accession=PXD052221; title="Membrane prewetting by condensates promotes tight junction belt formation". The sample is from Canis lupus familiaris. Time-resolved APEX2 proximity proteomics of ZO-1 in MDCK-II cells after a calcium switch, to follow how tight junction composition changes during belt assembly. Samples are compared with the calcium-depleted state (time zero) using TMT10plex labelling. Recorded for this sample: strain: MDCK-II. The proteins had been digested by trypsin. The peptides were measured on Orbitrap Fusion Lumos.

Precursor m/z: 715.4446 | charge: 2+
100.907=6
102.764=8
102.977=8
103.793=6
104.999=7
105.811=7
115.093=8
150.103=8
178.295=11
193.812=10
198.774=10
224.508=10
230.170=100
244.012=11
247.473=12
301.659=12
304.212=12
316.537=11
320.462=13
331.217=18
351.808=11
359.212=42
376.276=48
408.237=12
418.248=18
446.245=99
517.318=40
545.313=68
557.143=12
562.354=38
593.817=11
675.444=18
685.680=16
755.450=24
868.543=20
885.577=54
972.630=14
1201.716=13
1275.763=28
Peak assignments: 230.170 (intact tag) | 331.217 (a1) | 359.212 (b1) | 376.276 (y1) | 418.248 (a2) | 446.245 (b2) | 517.318 (a3) | 545.313 (b3) | 562.354 (y2) | 675.444 (y3) | 755.450 (b5) | 885.577 (y5)
Candidate sequences:
- (+229.16)-ESVPILWK(+229.16) 99%
Modified residues: a TMT 6/10/11-plex tag on the N-terminus and a TMT 6/10/11-plex tag on K8 | Calculated monoisotopic mass: 1428.8746 Da | Precursor error: +0.0 ppm | Intensity explained: 65% | Bonds covered: 6 of 7 | Neutral mass: 1428.875 Da